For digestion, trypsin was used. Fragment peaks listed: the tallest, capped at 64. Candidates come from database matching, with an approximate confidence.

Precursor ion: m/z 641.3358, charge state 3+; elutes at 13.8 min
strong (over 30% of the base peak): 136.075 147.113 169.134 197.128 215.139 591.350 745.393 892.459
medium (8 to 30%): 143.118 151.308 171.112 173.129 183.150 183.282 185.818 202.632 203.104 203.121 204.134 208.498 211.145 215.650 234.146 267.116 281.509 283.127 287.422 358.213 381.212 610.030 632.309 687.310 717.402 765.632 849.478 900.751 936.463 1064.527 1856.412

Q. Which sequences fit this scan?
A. KLQDM(ox)ILQDTEPLFSK 0.99

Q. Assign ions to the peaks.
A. 147.113 y1, 234.146 y2, 358.213 PLF internal, 381.212 y3, 591.350 y5, 632.309 b5, 717.402 a6, 745.393 b6, 936.463 y8, 1064.527 y9